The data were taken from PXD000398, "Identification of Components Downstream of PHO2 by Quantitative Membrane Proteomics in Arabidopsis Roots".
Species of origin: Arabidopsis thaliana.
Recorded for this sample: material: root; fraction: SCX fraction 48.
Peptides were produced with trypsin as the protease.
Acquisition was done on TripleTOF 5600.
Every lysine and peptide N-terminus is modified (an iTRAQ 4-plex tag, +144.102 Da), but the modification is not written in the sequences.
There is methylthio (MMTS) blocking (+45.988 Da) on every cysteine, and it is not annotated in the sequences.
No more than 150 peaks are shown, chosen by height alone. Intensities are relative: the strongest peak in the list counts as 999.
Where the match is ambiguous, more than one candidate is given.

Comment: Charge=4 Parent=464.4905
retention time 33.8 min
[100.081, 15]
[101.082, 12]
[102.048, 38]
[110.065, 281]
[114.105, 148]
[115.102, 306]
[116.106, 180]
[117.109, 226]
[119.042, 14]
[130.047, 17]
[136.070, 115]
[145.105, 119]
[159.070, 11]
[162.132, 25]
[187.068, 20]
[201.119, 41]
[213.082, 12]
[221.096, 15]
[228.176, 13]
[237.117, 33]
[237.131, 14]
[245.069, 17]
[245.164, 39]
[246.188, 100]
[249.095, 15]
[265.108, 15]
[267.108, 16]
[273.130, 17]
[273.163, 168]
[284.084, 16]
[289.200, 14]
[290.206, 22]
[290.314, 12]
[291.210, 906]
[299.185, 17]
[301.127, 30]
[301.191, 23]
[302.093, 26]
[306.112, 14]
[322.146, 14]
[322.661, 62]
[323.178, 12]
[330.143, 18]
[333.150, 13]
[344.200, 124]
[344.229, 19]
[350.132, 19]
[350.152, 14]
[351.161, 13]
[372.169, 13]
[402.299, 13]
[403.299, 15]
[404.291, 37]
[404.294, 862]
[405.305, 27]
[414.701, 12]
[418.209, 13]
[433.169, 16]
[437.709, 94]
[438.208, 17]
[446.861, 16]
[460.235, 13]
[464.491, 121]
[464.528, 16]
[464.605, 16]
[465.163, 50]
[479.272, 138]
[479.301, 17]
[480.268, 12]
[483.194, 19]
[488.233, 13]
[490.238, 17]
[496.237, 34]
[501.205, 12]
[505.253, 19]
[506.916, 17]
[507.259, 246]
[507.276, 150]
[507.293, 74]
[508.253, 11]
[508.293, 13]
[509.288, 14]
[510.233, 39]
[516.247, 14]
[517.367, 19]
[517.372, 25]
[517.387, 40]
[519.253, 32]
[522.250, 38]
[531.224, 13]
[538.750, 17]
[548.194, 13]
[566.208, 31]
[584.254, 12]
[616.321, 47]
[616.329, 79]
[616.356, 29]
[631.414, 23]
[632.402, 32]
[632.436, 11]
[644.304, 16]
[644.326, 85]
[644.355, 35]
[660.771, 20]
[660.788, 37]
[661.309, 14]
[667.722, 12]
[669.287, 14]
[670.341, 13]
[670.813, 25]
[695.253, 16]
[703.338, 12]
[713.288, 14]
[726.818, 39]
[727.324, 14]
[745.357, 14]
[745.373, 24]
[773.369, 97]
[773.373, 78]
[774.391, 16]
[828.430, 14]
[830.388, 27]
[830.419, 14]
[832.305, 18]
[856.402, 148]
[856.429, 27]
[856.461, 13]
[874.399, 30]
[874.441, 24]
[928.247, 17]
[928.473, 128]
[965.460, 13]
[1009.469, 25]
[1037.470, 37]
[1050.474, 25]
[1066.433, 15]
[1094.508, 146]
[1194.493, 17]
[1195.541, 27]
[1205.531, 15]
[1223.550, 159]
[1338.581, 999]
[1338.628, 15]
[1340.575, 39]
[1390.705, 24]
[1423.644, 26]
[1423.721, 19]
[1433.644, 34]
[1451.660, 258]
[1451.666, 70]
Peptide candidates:
#1 QAYHETYGEDLLK (confidence 0.99)
Mods: only the fixed ones
Formula: C78[13C]6H127N19[15N]2O26
Calculated mass: 1853.9403 Da
Mass error: -4.0 ppm
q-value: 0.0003
Source protein: Annexin D1 (ANN1, Q9SYT0)
Residues: 51-63
Protein's organism: Arabidopsis thaliana
Explained peaks:
- 1338.581: b10
- 291.210: y1
- 404.294: y2
- 115.102: reporter ion
- 1451.660: b11
- 117.109: reporter ion
- 116.106: reporter ion
- 273.163: b1
- 1223.550: b9
- 507.276: b3
- 114.105: reporter ion
- 856.402: b6-H2O
- 1094.508: b8
- 479.272: a3
- 344.200: b2
- 464.491: parent++++
- 773.369: b5
- 437.709: b6++
- 644.326: b4
- 616.329: a4
- 322.661: b4++
- 465.163: int. YGED
- 517.387: y3
- 510.233: b7-H2O++
- 660.788: b10-H2O++
- 1037.470: b7
- 1433.644: b11-H2O
- 632.402: y4
- 519.253: b7++
- 301.127: int. YH
- 874.399: b6
- 1195.541: a9
- 745.373: a5
- 350.132: int. YGE
- 490.238: b3-NH3
- 538.750: b8-H2O++
- 438.208: b6++ iso1
- 267.108: int. HE
- 1205.531: b9-H2O
- 249.095: int. HE-H2O
- 460.235: parent-NH3++++
- 501.205: int. AYHE